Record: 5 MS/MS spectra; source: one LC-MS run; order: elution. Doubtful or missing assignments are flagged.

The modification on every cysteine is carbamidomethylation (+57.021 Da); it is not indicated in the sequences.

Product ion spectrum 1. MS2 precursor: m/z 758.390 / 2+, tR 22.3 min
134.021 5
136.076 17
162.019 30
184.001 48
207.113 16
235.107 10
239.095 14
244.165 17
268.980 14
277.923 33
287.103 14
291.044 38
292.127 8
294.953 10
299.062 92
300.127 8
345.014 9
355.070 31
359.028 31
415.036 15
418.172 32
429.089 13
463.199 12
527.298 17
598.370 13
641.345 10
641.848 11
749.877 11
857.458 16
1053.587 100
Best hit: YAGGNPVCVRPTPK, 90%
Molecular formula: C66H106N20O19S; Calculated mass: 1514.7664 Da; Intensity explained: 38%; Protein's organism: Homo sapiens; Stretches of unproven order: Y1-A2, G4-N5, P6-V7, C8-V9, R10-T12, P13-K14
Assigned peaks: [(136.08, "immonium Y"), (207.11, "a2"), (235.11, "b2"), (244.17, "y2"), (292.13, "b3"), (300.13, "internal AGGN"), (463.20, "b5"), (527.30, "y9++"), (598.37, "y5"), (641.35, "y12++"), (641.85, "y12++ isotope"), (749.88, "parent-NH3++"), (857.46, "y7"), (1053.59, "y9")]

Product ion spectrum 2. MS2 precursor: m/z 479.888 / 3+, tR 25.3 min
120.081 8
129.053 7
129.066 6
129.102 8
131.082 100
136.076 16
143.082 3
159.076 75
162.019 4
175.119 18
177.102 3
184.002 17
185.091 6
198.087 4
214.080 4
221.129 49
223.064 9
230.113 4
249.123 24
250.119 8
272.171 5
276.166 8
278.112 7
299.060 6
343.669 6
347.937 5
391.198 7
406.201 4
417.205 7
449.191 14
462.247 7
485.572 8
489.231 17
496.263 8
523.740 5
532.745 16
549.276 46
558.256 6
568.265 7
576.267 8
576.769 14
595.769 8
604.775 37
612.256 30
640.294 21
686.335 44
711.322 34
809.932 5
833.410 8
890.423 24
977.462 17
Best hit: SAAGSSSGFHSWTR, 99%
Molecular formula: C61H88N20O21; Calculated mass: 1436.6433 Da; Intensity explained: 61%; Protein's organism: Homo sapiens; Stretches of unproven order: S1-A2
Assigned peaks: [(120.08, "immonium F"), (129.07, "internal AG"), (131.08, "a2"), (143.08, "internal AA"), (159.08, "b2"), (175.12, "y1"), (230.11, "b3"), (276.17, "y2"), (343.67, "y5++"), (417.21, "y6++"), (462.25, "y3"), (489.23, "y8++"), (523.74, "y9-H2O++"), (532.75, "y9++"), (549.28, "y4"), (576.27, "y10++"), (595.77, "y11-H2O++"), (604.78, "y11++"), (640.29, "y12++"), (686.34, "y5"), (833.41, "y6"), (890.42, "y7"), (977.46, "y8")]

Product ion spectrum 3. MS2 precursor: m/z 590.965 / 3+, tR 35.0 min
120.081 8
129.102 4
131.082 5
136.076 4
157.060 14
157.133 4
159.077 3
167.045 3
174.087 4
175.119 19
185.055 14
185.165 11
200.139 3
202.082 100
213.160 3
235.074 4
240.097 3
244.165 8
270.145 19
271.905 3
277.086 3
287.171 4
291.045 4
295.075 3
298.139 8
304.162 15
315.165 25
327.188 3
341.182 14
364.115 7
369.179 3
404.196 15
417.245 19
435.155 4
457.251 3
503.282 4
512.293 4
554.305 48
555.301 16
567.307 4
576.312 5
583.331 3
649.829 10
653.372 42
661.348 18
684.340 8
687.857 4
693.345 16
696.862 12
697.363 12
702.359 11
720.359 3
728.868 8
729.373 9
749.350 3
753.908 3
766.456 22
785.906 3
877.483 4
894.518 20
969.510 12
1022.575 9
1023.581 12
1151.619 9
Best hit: SNLASM[Oxidation]EQQIVHLER, 99%
Molecular formula: C73H123N23O26S; Calculated mass: 1769.8730 Da; Intensity explained: 73%; Protein's organism: Homo sapiens; Stretches of unproven order: S1-N2
Assigned peaks: [(131.08, "internal AS-CO"), (159.08, "internal AS"), (174.09, "a2"), (175.12, "y1"), (185.06, "b2-NH3"), (185.17, "internal IV-CO"), (202.08, "b2"), (213.16, "internal IV"), (235.07, "internal SM[Oxidation]"), (277.09, "internal M[Oxidation]E"), (287.17, "a3"), (298.14, "b3-NH3"), (304.16, "y2"), (315.17, "b3"), (327.19, "y5++"), (364.12, "internal SM[Oxidation]E"), (369.18, "b4-NH3"), (417.25, "y3"), (435.16, "internal ASM[Oxidation]E"), (503.28, "y8-NH3++"), (554.31, "y4"), (567.31, "y9-H2O++"), (576.31, "y9++"), (649.83, "y10++"), (653.37, "y5"), (661.35, "y11-CH4SO++"), (684.34, "y11-H2O++"), (693.35, "y11++"), (696.86, "y12-CH4SO++"), (697.36, "y12-CH4SO++ isotope"), (728.87, "y12++"), (729.37, "y12++ isotope"), (766.46, "y6"), (877.48, "y7-NH3"), (894.52, "y7"), (1022.58, "y8"), (1151.62, "y9")]

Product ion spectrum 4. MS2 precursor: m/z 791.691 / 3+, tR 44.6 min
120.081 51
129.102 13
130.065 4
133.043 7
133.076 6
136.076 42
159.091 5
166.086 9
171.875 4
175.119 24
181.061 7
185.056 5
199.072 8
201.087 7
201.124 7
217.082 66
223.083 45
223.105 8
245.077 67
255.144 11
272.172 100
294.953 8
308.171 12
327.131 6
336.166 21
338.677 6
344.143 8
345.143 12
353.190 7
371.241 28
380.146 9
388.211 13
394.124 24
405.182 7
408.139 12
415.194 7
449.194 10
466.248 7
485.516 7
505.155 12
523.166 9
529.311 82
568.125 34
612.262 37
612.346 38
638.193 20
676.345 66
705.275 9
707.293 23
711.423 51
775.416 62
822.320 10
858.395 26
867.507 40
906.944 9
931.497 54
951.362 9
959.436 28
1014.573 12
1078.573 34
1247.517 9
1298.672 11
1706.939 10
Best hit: DEYDDLAESEQFGVVM[Oxidation]GTVPR, 99%
Molecular formula: C101H153N25O39S; Calculated mass: 2372.0478 Da; Intensity explained: 68%; Protein's organism: Homo sapiens; Stretches of unproven order: D1-E2, L6-A7, S9-Q11, G13-V14, G17-T18
Assigned peaks: [(120.08, "immonium F"), (136.08, "immonium Y"), (175.12, "y1"), (201.09, "internal AE"), (201.12, "internal TV"), (217.08, "a2"), (245.08, "b2"), (255.14, "y2-NH3"), (272.17, "y2"), (327.13, "internal SEQ-H2O"), (338.68, "y6++"), (344.14, "internal DDL"), (345.14, "internal SEQ"), (371.24, "y3"), (380.15, "a3"), (388.21, "y7++"), (394.12, "internal YDD"), (405.18, "internal VM[Oxidation]GT"), (408.14, "b3"), (466.25, "y9++"), (505.16, "b4-H2O"), (523.17, "b4"), (529.31, "y5"), (612.35, "y6-CH4SO"), (638.19, "b5"), (676.35, "y6"), (775.42, "y7"), (822.32, "b7"), (867.51, "y9-CH4SO"), (931.50, "y9"), (951.36, "b8"), (1014.57, "y10-CH4SO"), (1078.57, "y10")]

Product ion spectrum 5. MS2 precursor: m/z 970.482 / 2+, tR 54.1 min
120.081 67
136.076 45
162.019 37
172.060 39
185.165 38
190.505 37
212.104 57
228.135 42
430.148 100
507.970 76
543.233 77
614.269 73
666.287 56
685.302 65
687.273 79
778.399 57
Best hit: unassigned

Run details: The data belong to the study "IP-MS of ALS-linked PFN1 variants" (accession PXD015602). Source species: Homo sapiens. The protease here was trypsin. Instrument: Q Exactive (fragmentation by HCD).